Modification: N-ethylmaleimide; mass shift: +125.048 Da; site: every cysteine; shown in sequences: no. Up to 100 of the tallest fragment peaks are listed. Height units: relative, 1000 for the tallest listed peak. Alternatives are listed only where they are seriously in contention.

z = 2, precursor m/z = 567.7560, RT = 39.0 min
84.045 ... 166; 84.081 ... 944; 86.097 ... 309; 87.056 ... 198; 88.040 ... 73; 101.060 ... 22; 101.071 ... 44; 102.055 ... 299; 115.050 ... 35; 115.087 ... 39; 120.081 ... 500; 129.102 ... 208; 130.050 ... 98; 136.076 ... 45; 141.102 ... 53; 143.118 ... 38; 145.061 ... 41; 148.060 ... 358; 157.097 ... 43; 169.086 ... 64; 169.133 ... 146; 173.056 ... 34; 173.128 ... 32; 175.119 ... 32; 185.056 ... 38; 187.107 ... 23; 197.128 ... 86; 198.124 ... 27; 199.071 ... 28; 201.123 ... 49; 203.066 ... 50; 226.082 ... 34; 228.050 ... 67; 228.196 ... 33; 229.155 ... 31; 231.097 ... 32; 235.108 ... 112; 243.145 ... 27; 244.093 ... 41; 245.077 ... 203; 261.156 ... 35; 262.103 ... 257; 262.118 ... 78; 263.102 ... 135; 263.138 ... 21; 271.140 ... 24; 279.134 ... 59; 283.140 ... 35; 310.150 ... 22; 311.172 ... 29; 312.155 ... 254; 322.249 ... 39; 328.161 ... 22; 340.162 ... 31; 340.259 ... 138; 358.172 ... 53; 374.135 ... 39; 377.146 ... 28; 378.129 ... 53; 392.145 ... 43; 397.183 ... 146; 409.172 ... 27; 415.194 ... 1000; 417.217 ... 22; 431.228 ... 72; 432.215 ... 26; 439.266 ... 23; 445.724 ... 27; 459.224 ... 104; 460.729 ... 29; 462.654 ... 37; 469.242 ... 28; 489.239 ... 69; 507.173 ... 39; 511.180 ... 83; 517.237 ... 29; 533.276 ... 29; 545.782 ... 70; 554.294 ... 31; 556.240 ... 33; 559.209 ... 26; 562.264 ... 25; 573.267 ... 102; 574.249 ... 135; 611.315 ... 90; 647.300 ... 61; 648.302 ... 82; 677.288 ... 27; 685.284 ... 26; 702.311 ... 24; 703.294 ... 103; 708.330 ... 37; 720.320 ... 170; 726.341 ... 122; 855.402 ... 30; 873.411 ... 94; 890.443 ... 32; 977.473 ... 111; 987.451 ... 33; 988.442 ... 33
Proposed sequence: DGK[GG]PVDFNE, secure, 99%
Molecular formula: C48H71N13O19 | Monoisotopic mass: 1133.4989 Da | Error: -1.3 ppm | Intensity explained: 51% | From protein: Protein pat-12 (pat-12, Q95QA6) | Observed mass: 1133.497 Da | Peptide ends: one end was not made by the enzyme
Fragment ions: 415.194 = b3, 120.081 = imm. F, 148.060 = y1, 102.055 = imm. E, 262.103 = y2, 312.155 = internal PVD, 245.077 = y2-NH3, 87.056 = imm. N, 720.320 = y6, 84.045 = imm. E-H2O, 397.183 = b3-H2O, 726.341 = b6, 459.224 = internal PVDF, 703.294 = y6-NH3, 573.267 = internal PVDFN, 130.050 = y1-H2O, 873.411 = b7, 611.315 = b5, 88.040 = a1, 392.145 = y3-NH3, 244.093 = y2-H2O, 145.061 = a2, 507.173 = y4-NH3, 708.330 = b6-H2O, 173.056 = b2, 987.451 = b8, 554.294 = internal K[GG]PVD, 855.402 = b7-H2O, 377.146 = internal DFN, 409.172 = y3, 702.311 = y6-H2O, 439.266 = internal K[GG]PV

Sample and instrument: The biological material was derived from Caenorhabditis elegans. Recorded for this sample: material: whole worms; genotype: wild type; time: day 5 of adulthood; extract: diGly (K-ε-GG) peptide enrichment; treatment: rpn-6 RNAi. Digested with trypsin. Acquisition details: instrument Q Exactive HF, fragmentation HCD.